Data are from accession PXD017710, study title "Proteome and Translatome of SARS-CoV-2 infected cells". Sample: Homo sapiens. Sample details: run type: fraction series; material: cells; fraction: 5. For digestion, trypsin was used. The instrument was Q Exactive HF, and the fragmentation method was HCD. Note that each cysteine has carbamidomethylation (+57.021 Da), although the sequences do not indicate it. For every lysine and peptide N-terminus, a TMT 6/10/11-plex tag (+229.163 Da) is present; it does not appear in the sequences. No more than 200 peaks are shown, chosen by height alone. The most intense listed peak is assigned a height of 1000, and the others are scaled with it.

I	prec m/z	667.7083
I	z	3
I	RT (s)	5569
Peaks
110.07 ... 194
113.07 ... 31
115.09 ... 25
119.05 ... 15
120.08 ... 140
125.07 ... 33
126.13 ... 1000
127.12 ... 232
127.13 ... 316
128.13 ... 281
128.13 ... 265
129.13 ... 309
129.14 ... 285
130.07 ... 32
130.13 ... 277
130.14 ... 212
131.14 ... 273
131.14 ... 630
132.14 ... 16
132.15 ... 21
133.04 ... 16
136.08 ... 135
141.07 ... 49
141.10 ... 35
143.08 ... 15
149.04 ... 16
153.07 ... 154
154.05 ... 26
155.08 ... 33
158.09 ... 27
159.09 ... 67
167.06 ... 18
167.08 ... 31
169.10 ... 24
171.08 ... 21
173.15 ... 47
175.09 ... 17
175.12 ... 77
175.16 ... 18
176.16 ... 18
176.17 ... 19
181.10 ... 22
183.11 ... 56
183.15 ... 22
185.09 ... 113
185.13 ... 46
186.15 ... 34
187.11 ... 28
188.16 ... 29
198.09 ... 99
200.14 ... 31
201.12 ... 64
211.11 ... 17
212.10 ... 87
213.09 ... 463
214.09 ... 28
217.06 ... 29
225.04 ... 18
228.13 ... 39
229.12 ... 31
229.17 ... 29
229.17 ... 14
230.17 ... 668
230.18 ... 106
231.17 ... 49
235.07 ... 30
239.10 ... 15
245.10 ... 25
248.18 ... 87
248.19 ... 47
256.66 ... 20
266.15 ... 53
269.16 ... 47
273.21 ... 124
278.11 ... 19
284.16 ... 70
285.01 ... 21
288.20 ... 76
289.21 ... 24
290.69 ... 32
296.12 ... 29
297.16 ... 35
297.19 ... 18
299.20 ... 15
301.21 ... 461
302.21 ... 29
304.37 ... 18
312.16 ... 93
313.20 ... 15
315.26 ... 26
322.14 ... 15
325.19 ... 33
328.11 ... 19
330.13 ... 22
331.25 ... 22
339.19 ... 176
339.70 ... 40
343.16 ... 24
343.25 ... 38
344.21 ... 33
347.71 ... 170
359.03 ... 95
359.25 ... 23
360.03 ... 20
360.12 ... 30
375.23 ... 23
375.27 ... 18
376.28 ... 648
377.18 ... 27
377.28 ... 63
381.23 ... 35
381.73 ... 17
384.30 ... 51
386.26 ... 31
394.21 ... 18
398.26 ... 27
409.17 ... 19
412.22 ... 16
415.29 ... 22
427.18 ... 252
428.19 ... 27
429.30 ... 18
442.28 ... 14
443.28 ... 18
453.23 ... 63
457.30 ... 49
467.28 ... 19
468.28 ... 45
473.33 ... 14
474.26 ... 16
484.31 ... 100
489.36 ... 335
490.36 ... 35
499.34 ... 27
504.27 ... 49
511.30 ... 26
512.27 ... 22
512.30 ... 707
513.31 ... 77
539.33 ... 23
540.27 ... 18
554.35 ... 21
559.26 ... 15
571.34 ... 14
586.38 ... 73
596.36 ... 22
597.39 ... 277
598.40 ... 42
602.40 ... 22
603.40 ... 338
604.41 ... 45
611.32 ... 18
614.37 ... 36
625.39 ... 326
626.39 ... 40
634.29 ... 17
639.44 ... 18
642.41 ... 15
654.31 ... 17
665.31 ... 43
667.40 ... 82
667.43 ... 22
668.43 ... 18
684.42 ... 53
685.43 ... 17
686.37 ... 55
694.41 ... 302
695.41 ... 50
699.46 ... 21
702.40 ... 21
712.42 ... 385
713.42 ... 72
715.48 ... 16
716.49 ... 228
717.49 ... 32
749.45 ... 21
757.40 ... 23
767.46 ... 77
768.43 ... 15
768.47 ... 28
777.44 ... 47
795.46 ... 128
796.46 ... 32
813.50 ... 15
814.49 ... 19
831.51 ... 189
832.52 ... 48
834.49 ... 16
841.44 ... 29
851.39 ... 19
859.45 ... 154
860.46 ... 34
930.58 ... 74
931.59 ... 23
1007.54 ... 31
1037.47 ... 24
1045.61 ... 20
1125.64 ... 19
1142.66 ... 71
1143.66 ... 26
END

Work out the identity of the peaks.
y1+ = 376.28, y2+ = 489.36, y3+ = 603.40, y4+ = 716.49, y5+ = 831.51, y6+ = 930.58, y7+ = 1045.61, y8+ = 1142.66, b1+ = 301.21, b2+ = 398.26, b3+ = 512.30, b4+ = 625.39, b5+ = 712.42, b6+ = 859.45, y1-NH3+ = 359.25, y3-NH3+ = 586.38, y4-NH3+ = 699.46, y5-H2O+ = 813.50, y5-NH3+ = 814.49, y8-NH3+ = 1125.64, b5-H2O+ = 694.41, b6-CH4SO+ = 795.46, b6-H2O+ = 841.44, b8-CH4SO+ = 1007.54, a1+ = 273.21, a3+ = 484.31, a4+ = 597.39, a5+ = 684.42, int. IS-H2O = 183.11, int. PD-CO = 185.09, int. NI-CO = 200.14, int. IS = 201.12, int. PN = 212.10, int. PD = 213.09, int. SM(ox)-H2O = 217.06, int. NI = 228.13, int. DL = 229.12, int. SM(ox) = 235.07, int. M(ox)P = 245.10, int. PDV = 312.16, int. PNI = 325.19, int. DVD = 330.13, int. DLN = 343.16, int. M(ox)PD = 360.12, int. PNIS = 412.22, int. PDVD = 427.18, int. PDVDL = 540.27, int. PNISM(ox) = 559.26, int. PDVDLN = 654.31, tag ion = 230.17, tag reporter = 126.13, tag reporter = 127.12, tag reporter = 127.13, tag reporter = 128.13, tag reporter = 128.13, tag reporter = 129.13, tag reporter = 129.14, tag reporter = 130.13, tag reporter = 130.14, tag reporter = 131.14, tag reporter = 131.14, tag reporter isotope = 132.14, tag reporter isotope = 132.15, int. PD isotope = 214.09, tag ion isotope = 231.17, b1+ isotope = 302.21, y1+ isotope = 377.28, int. PDVD isotope = 428.19, y2+ isotope = 490.36, b3+ isotope = 513.31, a4+ isotope = 598.40, y3+ isotope = 604.41, b4+ isotope = 626.39, a5+ isotope = 685.43, b5-H2O+ isotope = 695.41, b5+ isotope = 713.42, y4+ isotope = 717.49, b6-CH4SO+ isotope = 796.46, y5+ isotope = 832.52, b6+ isotope = 860.46, y6+ isotope = 931.59, y8+ isotope = 1143.66

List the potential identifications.
APNISM(ox)PDVDLNLK
Probability: 99%